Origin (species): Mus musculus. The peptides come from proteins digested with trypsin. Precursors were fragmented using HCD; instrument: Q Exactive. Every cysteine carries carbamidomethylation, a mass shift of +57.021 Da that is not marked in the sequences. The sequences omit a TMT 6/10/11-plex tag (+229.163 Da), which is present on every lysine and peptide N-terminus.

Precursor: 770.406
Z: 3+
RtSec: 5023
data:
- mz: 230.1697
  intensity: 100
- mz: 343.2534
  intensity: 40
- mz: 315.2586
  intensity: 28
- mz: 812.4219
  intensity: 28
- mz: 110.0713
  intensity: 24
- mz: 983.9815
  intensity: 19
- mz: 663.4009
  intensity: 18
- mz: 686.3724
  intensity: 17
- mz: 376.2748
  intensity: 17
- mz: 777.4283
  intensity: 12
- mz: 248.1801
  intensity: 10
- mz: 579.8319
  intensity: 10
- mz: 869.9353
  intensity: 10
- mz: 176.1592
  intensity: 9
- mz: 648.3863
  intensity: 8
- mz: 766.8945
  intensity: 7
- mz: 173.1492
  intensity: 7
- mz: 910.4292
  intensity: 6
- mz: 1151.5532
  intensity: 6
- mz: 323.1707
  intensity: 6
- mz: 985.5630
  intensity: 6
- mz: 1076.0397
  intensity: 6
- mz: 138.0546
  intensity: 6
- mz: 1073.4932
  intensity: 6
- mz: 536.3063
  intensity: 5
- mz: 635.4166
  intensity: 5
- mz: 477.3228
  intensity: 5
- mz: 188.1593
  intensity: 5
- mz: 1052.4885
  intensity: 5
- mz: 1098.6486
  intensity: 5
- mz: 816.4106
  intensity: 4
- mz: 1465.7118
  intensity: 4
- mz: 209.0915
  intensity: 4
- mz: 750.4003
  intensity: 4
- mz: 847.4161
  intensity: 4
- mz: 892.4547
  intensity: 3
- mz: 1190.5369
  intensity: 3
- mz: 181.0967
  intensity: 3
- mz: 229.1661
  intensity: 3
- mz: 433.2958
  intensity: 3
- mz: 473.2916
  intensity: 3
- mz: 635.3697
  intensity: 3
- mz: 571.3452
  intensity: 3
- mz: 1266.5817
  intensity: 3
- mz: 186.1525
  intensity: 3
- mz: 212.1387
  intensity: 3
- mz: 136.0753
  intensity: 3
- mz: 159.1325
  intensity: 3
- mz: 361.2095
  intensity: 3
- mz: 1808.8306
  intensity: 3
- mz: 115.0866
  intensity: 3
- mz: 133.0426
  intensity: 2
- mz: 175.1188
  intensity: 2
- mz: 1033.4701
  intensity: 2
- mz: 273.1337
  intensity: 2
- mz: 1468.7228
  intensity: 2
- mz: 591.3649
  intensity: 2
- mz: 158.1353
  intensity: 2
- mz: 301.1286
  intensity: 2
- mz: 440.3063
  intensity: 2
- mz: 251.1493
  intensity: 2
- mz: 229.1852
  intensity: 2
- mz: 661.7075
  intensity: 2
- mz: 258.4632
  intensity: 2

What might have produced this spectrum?
LPMN[+0.9840]KDVCDEGNTK
Conf.: secure, 99%

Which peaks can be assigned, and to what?
133.0426	immonium C(cam)
230.1697	tag ion
315.2586	a1
343.2534	b1
376.2748	y1
440.3063	b2
473.2916	internal-N[+0.9840]K
477.3228	y2
571.3452	b3
579.8319	b6^2+
591.3649	y3
648.3863	y4
686.3724	b4
766.8945	b9^2+
777.4283	y5
812.4219	y10^2+
816.4106	internal-PMN[+0.9840]KD
869.9353	y11^2+
892.4547	y6
983.9815	y13^2+
1052.4885	y7
1151.5532	y8
1266.5817	y9

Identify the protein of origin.
Vitamin D-binding protein (GC, Q3MHN5, Bos taurus), residues 327 to 340.

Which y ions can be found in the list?
y1, y2, y3, y4, y5, y6, y7, y8, y9, y10, y11 and y13.